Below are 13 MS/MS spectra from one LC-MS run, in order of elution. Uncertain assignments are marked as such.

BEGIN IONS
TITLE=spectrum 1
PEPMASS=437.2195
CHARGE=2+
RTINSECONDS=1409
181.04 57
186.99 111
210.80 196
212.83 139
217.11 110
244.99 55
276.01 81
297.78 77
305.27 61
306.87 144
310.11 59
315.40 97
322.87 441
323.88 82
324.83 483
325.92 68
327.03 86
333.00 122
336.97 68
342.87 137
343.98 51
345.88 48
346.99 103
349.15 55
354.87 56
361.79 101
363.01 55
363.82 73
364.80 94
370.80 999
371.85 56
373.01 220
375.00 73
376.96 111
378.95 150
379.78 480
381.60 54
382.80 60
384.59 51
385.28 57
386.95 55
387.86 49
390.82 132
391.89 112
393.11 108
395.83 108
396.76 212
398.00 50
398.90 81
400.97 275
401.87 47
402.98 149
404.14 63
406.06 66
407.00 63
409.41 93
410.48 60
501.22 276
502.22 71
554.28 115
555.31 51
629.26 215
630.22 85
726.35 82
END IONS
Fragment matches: 276.01 (y3 +AEG); 629.26 (y6 +KKP); 379.78 (y7^2+ +E); 244.99 (b2 +DE); 186.99 (y2-18); 370.80 (y7-18^2+); 373.01 (b3 or y4); 501.22 (y5 or b4); 630.22 (y6 M+1)
Candidates, best first: {"DEKKPAEG": 0.60}

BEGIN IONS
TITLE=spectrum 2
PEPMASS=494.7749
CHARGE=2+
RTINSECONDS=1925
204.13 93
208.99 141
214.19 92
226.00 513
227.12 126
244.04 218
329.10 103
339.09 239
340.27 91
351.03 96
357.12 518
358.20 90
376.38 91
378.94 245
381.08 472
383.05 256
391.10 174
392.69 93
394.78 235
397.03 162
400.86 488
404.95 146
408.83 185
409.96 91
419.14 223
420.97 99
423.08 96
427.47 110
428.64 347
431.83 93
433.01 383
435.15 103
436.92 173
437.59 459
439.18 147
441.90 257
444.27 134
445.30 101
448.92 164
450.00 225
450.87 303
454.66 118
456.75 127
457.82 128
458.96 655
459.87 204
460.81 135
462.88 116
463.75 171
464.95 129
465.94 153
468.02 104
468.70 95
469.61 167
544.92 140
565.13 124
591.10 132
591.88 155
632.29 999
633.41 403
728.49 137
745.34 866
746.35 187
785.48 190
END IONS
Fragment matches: 204.13 (y2 +NA); 632.29 (y6); 745.34 (y7 +I); 244.04 (b2 +DK); 357.12 (b3 +I); 444.27 (b4 +S); 226.00 (b2-18); 339.09 (b3-18); 329.10 (a3); 358.20 (b3 M+1); 633.41 (y6 M+1); 746.35 (y7 M+1)
Candidates, best first: {"DKISKNVNA": 0.98}
Modifications: none
Formula: C41H73N13O15
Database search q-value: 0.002
From protein: Heat shock protein 70 homolog lhs1 (SPAC1F5.06, Q10061)
Protein positions: 391-399
Taxon: Schizosaccharomyces pombe

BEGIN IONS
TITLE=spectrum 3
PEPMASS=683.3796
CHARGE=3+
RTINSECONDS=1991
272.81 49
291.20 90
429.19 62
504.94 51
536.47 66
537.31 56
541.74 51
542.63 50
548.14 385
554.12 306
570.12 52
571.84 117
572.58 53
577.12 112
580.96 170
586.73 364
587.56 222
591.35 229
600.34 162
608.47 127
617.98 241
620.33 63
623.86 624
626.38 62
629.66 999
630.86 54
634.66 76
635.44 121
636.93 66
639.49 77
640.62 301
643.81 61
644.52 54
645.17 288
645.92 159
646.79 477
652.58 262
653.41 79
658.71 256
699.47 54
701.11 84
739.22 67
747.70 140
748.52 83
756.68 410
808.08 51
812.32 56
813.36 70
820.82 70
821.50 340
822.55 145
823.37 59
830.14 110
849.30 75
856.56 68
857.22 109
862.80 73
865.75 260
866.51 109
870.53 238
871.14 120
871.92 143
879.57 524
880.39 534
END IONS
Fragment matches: 291.20 (y3 +KSG); 739.22 (y13^2+); 645.17 (y17^3+); 600.34 (b10^2+); 643.81 (b11^2+ +S); 756.68 (b13^2+ +PK); 830.14 (b14^2+ +F); 879.57 (b15^2+ +V); 586.73 (b15^3+); 629.66 (b16^3+ +K); 658.71 (b17^3+ +S); 591.35 (b10-18^2+); 870.53 (b15-18^2+); 554.12 (y10^2+ or b14^3+)
Candidates, best first: {"DRRSGKKIEESPKFVKSG": 0.90}
Modifications: none
Formula: C88H150N28O28
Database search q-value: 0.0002

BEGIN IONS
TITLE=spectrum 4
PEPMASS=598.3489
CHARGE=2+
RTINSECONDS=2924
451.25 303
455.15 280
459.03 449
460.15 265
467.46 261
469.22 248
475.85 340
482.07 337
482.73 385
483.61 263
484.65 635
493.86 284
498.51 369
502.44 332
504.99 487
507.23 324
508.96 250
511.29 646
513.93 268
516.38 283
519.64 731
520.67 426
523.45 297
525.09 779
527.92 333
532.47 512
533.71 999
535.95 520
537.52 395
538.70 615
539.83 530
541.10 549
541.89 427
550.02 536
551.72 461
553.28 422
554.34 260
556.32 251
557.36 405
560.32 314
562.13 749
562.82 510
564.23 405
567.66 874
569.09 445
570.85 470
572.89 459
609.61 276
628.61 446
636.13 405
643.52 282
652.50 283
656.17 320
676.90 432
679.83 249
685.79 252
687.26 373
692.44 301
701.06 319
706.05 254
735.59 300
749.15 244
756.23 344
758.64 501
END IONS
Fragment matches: nothing assigned
Candidates, best first: no confident match

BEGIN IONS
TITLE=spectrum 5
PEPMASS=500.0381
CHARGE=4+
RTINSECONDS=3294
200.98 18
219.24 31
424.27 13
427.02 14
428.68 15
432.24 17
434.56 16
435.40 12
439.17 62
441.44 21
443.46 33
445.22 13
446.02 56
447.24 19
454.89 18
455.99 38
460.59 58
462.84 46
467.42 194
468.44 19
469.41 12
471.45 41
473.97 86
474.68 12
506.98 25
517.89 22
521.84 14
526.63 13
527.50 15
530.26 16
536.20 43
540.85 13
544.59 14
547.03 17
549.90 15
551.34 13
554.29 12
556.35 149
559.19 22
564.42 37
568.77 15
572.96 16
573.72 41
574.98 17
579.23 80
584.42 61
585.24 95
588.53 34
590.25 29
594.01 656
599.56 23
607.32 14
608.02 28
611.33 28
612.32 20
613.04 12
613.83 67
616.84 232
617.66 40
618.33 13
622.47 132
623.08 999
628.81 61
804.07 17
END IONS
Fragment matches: 473.97 (y4); 585.24 (b11^2+); 622.47 (y17-18^3+ or y17-17^3+)
Candidates, best first: {"DKAQELLSNLGLKLKEPT": 0.25, "M[Oxidation]WIHLGVISNVLTAVKTV": 0.10}
The fragments do not clearly separate these candidates.

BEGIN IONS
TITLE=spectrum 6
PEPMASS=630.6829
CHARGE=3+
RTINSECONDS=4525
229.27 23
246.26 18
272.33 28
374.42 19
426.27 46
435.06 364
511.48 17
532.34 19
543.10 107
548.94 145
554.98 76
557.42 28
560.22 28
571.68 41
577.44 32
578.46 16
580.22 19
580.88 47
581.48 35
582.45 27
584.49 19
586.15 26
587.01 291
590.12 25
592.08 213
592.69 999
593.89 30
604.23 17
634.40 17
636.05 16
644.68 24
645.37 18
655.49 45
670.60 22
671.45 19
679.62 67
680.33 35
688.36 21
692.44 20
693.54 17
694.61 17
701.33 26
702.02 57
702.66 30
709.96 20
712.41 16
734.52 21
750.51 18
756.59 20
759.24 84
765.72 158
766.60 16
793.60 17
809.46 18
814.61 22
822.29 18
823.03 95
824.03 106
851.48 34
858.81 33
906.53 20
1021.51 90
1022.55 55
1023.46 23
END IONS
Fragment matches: 543.10 (y9^2+); 229.27 (b2 +DL); 577.44 (b5 +YGK); 702.02 (b12^2+); 765.72 (b13^2+ +Q); 560.22 (b5-17); 688.36 (b6-18); 587.01 (b15^3+ or y15-17^3+); 592.69 (y15^3+ or y10^2+); 578.46 (b5 M+1)
Candidates, best first: {"DLYGKEVKREALQDLI": 0.95}
Modifications: none
Formula: C84H140N22O27
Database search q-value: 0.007
From protein: Serine/threonine-protein phosphatase 2A 56 kDa regulatory subunit delta 1 isoform (par1, Q10428)
Protein positions: 141-156
Taxon: Schizosaccharomyces pombe

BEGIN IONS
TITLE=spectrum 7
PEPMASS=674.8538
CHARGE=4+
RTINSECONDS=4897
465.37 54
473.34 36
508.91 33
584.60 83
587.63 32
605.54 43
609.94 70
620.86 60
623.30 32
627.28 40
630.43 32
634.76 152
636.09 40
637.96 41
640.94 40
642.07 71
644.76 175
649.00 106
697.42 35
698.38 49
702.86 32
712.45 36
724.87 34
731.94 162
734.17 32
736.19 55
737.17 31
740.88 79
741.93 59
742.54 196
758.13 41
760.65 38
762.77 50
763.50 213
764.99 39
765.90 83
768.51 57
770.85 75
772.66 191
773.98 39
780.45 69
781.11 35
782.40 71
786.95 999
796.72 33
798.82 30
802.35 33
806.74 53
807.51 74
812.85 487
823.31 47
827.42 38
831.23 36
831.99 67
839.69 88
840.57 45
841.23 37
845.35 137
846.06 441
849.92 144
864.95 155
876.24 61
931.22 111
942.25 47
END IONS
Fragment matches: 765.90 (y14^2+); 845.35 (b7); 584.60 (b10^2+ or b15^3+)
Candidates, best first: {"DKTLKVC[Carbamidomethyl]ANHLLMPEMKLTPNVGS": 0.75}

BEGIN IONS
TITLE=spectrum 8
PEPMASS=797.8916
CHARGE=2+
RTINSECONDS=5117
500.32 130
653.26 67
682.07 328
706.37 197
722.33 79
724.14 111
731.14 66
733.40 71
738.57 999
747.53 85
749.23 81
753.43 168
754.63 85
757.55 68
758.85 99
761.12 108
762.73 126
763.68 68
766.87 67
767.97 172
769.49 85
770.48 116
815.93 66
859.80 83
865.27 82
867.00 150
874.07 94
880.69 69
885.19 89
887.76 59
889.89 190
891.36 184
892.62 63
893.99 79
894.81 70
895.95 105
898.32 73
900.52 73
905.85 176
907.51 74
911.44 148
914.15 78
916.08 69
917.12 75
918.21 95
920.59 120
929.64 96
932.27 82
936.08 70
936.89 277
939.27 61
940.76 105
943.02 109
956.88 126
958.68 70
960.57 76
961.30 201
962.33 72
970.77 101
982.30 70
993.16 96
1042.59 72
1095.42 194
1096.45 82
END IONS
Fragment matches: 500.32 (y5); 706.37 (b6); 932.27 (b8 +PE); 1095.42 (b9 +Y); 682.07 (b12^2+ +PIG); 738.57 (b13^2+ +I); 1096.45 (b9 M+1)
Candidates, best first: {"DYEAARPEYPIGIT": 0.90}
Modifications: none
Formula: C72H107N17O24
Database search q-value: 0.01
From protein: Uncharacterized methyltransferase-like C25B8.10 (SPAC25B8.10, Q9UTA8)
Protein positions: 16-29
Taxon: Schizosaccharomyces pombe

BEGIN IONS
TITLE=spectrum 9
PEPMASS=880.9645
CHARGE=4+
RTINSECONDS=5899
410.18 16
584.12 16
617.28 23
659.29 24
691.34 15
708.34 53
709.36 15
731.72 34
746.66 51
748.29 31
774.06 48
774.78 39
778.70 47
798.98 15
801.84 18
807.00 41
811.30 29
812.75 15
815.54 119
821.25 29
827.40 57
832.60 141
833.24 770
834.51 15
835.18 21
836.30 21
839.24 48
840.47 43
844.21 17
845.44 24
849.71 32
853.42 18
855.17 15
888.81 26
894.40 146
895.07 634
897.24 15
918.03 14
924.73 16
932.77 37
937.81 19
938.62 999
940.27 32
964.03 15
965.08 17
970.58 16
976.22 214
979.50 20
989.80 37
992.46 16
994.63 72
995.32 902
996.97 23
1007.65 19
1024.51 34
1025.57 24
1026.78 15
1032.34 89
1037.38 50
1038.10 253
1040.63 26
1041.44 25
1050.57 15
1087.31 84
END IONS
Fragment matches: nothing assigned
Candidates, best first: unassigned

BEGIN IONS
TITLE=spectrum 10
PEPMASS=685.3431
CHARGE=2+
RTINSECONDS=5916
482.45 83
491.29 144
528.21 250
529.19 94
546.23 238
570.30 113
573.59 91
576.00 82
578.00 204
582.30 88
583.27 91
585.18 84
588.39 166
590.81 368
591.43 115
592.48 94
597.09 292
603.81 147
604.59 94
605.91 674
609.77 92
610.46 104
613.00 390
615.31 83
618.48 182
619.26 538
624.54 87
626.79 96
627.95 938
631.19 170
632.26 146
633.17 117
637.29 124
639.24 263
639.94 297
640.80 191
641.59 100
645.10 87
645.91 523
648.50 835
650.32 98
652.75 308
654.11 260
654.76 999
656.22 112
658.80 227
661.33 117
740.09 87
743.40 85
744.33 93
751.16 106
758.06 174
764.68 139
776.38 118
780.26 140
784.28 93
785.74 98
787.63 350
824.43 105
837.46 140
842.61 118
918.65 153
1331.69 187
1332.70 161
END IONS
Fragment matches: nothing assigned
Candidates, best first: unassigned

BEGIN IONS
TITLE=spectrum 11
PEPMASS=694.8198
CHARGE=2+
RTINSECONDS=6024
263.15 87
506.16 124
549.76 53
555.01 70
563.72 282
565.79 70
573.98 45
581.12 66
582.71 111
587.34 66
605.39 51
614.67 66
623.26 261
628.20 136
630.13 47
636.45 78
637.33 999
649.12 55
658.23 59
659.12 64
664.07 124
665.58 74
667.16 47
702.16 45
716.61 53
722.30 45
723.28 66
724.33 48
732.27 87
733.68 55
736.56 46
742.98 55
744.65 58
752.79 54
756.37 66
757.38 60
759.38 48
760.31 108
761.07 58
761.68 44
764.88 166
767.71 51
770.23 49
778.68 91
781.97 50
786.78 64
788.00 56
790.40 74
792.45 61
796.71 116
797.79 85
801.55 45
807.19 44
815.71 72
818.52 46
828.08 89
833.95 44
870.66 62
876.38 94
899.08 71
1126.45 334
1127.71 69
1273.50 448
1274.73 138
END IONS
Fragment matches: 263.15 (y2 +FP); 876.38 (b7); 1126.45 (b9 +SY); 563.72 (b9^2+); 628.20 (b10-18^2+ or y10-18^2+); 637.33 (y10^2+ or b10^2+); 1273.50 (y10 or b10)
Candidates, best first: {"DPISRFC[Carbamidomethyl]SYFP": 0.55}

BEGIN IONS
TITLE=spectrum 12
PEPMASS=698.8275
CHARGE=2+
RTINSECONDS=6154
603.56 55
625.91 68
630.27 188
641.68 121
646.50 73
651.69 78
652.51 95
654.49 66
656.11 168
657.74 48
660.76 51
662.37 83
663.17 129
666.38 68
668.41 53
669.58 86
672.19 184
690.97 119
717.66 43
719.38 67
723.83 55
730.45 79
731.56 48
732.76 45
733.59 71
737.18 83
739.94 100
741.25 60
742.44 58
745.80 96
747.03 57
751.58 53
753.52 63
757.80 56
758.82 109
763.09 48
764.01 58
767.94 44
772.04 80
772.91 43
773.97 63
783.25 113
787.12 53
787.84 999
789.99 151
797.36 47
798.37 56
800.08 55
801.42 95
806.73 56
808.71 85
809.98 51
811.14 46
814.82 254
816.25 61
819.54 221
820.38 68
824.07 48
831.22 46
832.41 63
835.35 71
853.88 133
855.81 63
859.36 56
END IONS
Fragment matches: nothing assigned
Candidates, best first: {"DSVIETNYDEVI": 0.25}

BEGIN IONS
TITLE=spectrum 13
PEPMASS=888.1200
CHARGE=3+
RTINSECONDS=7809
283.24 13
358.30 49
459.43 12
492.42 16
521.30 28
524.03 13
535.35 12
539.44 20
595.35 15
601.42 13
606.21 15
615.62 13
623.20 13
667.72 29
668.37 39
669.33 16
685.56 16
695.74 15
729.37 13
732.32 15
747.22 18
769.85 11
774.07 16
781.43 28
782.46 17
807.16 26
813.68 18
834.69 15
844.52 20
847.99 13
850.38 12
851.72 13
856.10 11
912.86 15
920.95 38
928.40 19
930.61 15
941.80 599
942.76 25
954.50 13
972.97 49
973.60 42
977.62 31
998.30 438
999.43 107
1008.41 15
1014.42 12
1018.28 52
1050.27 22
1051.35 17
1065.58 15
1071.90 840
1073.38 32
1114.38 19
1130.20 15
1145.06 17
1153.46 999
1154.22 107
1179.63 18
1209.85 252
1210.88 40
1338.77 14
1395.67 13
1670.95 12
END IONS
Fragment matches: 941.80 (y16^2+); 998.30 (y17^2+ +L); 1071.90 (y18^2+ +F); 1153.46 (y19^2+ +Y); 1209.85 (y20^2+ +I); 807.16 (y20^3+); 358.30 (b3 +DEI); 521.30 (b4 +Y); 668.37 (b5 +F); 781.43 (b6 +L); 977.62 (b8 +PV); 669.33 (b5 M+1); 782.46 (b6 M+1)
Candidates, best first: {"DEIYFLPVTAEYLTHLIERENP": 0.90}
Modifications: none
Formula: C123H184N28O38
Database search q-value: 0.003
From protein: Carbamoyl phosphate synthase arginine-specific large chain, mitochondrial (arg4, O94313)
Protein positions: 141-162
Taxon: Schizosaccharomyces pombe

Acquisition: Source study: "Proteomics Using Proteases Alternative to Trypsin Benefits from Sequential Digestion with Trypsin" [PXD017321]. Organism of origin: Schizosaccharomyces pombe OY26. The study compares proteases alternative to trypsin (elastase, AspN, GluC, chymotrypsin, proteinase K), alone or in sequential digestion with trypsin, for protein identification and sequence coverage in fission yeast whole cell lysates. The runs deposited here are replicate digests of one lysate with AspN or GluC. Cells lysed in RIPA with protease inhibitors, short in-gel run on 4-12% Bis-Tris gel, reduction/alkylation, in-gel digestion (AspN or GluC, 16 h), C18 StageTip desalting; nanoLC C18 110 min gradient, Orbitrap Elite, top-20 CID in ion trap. Proteins were cut into peptides with Asp-N. The peptide ions were fragmented by CID; the mass spectrometer was LTQ Orbitrap Elite. Expect fragment mass errors of up to 0.5 m/z.